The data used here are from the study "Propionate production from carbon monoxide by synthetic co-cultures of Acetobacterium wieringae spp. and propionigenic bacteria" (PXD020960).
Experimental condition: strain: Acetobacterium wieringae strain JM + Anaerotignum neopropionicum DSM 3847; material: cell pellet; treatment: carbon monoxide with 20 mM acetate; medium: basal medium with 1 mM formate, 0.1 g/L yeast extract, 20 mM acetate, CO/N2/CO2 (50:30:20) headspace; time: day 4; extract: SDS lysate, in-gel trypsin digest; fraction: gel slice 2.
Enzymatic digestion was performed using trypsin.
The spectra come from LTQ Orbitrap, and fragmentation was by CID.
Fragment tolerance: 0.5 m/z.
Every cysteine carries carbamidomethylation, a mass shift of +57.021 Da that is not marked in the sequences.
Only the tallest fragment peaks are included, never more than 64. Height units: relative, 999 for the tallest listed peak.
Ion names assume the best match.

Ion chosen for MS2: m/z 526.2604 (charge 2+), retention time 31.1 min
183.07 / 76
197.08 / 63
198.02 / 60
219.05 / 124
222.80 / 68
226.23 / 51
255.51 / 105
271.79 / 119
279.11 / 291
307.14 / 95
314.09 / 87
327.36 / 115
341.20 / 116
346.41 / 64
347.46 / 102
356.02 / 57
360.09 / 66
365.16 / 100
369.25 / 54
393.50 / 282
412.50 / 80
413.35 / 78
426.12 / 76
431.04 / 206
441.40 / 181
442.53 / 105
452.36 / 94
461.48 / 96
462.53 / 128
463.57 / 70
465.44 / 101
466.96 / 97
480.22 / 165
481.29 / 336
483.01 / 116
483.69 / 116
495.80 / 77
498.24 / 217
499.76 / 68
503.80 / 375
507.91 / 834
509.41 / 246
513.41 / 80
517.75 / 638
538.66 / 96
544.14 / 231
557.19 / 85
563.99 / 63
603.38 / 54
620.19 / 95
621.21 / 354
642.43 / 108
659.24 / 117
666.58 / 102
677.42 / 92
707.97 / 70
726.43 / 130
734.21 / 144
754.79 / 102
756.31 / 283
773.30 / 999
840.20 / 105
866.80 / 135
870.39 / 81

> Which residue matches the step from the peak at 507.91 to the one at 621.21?
Subtraction gives 113.30, which matches the residue mass of leucine or isoleucine (L/I) (113.08).

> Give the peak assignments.
279.11 (y2 +PY) | 507.91 (y4 +DN) | 621.21 (y5 +L) | 734.21 (y6 +I) | 431.04 (b4) | 544.14 (b5 +L) | 659.24 (b6 +D) | 773.30 (b7 +N) | 870.39 (b8 +P) | 603.38 (y5-H2O) | 756.31 (b7-NH3) | 219.05 (a2)

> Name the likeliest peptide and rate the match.
M(ox)VAILDNPY
Confidence: 99%

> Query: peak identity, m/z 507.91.
For m/z 507.91, the assignment is y4: the last 4 residues (DNPY), charge 1+.

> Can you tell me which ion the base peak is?
m/z 773.30: b7, the first 7 residues (MVAILDN), charge 1+.

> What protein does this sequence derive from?
Chaperonin GroEL (groL, A0A1F2PEH1, Acetobacterium wieringae), residues 209 to 217.